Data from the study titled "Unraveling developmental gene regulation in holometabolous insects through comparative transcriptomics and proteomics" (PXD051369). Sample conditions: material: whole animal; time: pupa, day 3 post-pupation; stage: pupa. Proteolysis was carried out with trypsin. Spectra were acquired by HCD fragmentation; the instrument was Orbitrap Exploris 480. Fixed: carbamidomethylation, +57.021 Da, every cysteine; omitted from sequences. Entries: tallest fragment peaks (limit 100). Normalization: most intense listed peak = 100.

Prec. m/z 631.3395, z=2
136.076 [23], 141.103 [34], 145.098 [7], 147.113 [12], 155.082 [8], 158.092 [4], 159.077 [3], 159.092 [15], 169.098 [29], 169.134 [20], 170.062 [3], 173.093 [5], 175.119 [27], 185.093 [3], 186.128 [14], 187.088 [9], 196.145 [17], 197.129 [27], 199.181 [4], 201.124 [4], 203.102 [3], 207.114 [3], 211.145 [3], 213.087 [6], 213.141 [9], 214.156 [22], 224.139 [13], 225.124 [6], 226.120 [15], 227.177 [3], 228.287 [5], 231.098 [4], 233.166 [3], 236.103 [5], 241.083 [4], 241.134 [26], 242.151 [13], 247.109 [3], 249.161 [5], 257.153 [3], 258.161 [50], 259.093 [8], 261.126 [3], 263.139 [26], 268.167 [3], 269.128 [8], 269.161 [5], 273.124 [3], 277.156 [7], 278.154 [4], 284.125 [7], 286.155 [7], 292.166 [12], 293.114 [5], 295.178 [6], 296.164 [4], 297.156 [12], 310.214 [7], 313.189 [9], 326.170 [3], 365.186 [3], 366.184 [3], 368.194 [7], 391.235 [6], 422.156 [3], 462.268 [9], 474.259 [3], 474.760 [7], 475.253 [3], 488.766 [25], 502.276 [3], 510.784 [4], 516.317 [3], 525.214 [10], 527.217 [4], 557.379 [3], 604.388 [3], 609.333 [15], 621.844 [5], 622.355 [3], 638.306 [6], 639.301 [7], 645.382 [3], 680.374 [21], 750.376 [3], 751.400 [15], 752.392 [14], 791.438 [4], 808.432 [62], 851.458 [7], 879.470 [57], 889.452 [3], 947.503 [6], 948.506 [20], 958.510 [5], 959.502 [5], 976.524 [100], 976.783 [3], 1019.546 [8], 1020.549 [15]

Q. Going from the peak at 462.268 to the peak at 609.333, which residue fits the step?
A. Observed 147.065, residue mass 147.068, matched to phenylalanine (F).

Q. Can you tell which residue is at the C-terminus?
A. Arginine, symbol R.

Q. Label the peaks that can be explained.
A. y1-NH3 at 158.09 | imm W at 159.09 | y1 at 175.12 | int PAG at 226.12 | a2 at 258.16 | int VPA at 268.17 | b2 at 286.16 | int PAGA at 297.16 | int PAGAA at 368.19 | y4 at 462.27 | y10(2+) at 488.77 | y5 at 609.33 | y6 at 680.37 | y8 at 808.43 | y9 at 879.47 | y10-H2O at 958.51 | y10-NH3 at 959.50 | y10 at 976.52

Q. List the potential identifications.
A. WVPAGAAFSSLR
Est. probability: 99%
Other candidates: nothing close
Apparently also in the isolation window: QLAPVLICSMK, charge 2, m/z 630.35; its peaks: y1 at 147.11 | b2 at 242.15 | y2 at 278.15 | b3 at 313.19 | y3 at 365.19 | y4 at 525.21 | y5 at 638.31 | y8 at 947.50